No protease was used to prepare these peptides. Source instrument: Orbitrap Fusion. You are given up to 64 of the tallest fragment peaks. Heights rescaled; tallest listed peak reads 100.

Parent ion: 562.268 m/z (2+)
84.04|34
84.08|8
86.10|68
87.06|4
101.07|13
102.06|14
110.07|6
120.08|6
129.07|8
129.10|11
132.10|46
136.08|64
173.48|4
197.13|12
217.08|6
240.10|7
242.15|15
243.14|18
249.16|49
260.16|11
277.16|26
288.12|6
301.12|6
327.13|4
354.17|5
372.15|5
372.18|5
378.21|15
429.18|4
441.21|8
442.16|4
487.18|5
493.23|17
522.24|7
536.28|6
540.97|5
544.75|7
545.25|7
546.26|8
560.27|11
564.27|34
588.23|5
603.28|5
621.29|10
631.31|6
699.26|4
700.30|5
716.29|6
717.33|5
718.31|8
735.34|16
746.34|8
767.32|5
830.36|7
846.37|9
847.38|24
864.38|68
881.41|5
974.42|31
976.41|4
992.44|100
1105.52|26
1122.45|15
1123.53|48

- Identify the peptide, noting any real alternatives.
  YLTDAGNEQI
Match confidence: 0.99

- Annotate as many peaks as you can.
  m/z 84.04: imm(E-H2O)
m/z 86.10: imm(L/I)
m/z 87.06: imm(N)
m/z 101.07: imm(Q)
m/z 102.06: imm(E)
m/z 129.07: internal-AG
m/z 132.10: y1
m/z 136.08: imm(Y)
m/z 217.08: internal-TD
m/z 242.15: y2-H2O
m/z 243.14: y2-NH3
m/z 249.16: a2
m/z 260.16: y2
m/z 277.16: b2
m/z 288.12: internal-TDA
m/z 301.12: internal-GNE
m/z 372.15: internal-NEQ
m/z 372.18: y3-NH3
m/z 378.21: b3
m/z 429.18: internal-GNEQ
m/z 493.23: b4
m/z 536.28: a5
m/z 546.26: b5-H2O
m/z 560.27: y5
m/z 564.27: b5
m/z 603.28: b6-H2O
m/z 621.29: b6
m/z 631.31: y6
m/z 717.33: b7-H2O
m/z 718.31: b7-NH3
m/z 735.34: b7
m/z 746.34: y7
m/z 830.36: y8-NH3
m/z 846.37: b8-H2O
m/z 864.38: b8
m/z 992.44: b9
m/z 1123.53: prec